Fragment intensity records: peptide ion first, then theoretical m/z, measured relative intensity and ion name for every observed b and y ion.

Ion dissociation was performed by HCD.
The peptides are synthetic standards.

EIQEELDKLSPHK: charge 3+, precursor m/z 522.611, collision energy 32
147.113 [30.2] y1
243.134 [14.0] b2
284.172 [27.9] y2
355.221 [16.3] y6++
371.193 [2.3] b3
381.224 [55.8] y3
412.735 [14.0] y7++
468.257 [37.2] y4
469.277 [39.5] y8++
533.798 [44.2] y9++
581.341 [30.2] y5
598.320 [100.0] y10++
662.349 [76.8] y11++
709.436 [20.9] y6
718.891 [4.7] y12++
824.462 [25.6] y7
937.547 [14.0] y8
1066.589 [9.3] y9

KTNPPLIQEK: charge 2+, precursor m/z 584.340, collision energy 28
147.113 [12.0] y1
230.150 [12.0] b2
276.155 [12.0] y2
344.193 [16.0] b3
404.214 [12.0] y3
412.747 [20.0] y7++
517.298 [8.0] y4
651.382 [8.0] b6
727.435 [20.0] y6
764.466 [12.0] b7
824.488 [100.0] y7
892.525 [8.0] b8
938.531 [40.0] y8
1021.568 [12.0] b9
1039.578 [40.0] y9

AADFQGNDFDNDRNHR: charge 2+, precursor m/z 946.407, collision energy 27
175.119 [24.0] y1
258.108 [6.0] b3
426.221 [6.0] y3
533.235 [7.0] b5
537.247 [25.0] y8++
582.322 [25.0] y4
680.293 [7.0] y11++
811.392 [31.0] y6
817.856 [100.0] y13++
819.327 [11.0] b8
875.370 [6.0] y14++
1073.487 [14.0] y8
1081.422 [6.0] b10
1310.492 [6.0] b12
1359.578 [6.0] y11
1717.695 [10.0] b15